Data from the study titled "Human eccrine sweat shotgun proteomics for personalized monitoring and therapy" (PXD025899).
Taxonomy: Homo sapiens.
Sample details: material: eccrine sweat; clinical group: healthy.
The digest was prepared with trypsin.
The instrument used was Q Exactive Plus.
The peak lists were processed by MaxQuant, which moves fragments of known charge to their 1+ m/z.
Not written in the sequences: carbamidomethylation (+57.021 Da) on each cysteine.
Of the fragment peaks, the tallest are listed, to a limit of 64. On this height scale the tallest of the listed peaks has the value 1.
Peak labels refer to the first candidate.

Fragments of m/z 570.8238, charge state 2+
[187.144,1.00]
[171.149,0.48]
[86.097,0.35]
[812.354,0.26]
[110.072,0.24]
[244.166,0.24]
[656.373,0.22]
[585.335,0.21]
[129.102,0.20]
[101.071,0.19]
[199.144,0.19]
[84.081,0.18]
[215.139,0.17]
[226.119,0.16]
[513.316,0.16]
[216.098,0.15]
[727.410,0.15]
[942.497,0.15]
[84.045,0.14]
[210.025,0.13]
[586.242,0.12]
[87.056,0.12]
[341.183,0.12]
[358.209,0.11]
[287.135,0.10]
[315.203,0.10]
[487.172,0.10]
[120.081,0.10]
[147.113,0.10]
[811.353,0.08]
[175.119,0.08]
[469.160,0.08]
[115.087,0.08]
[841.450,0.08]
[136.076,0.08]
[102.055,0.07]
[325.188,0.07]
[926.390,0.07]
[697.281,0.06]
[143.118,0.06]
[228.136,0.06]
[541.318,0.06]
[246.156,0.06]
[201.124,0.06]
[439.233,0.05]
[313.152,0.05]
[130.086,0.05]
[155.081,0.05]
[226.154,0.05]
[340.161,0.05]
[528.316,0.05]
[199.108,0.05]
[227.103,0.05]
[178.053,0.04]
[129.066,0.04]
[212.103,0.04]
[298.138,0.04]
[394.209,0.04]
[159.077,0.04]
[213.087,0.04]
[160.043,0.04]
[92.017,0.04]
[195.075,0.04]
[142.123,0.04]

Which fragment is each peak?
y1+ (147.113); y2+ (244.166); y3+ (358.209); y5+ (528.316); y6+ (585.335); y7+ (656.373); y8+ (727.410); y9+ (841.450); y10+ (942.497); b2+ (199.144); y1-H2O+ (129.102); y1-NH3+ (130.086); y2-H2O+ (226.154); y3-NH3+ (341.183); a2+ (171.149); int GGL (228.136); int TNA (287.135); int LNP (325.188); imm(K-NH3) (84.081); imm(L/I) (86.097); imm(N) (87.056)

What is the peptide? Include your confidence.
VVTNAAGGLNPK, confident, 99%

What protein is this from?
Purine nucleoside phosphorylase (PNP, P00491), residues 112 to 123.

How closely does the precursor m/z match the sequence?
The theoretical value, m/z 570.8222, yields a relative error of +2.8 ppm.

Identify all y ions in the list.
y1, y2, y3, y5, y6, y7, y8, y9 and y10.

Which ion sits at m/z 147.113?
The ion y1+ gives the peak at m/z 147.113; it corresponds to the last residue (K), charge 1+.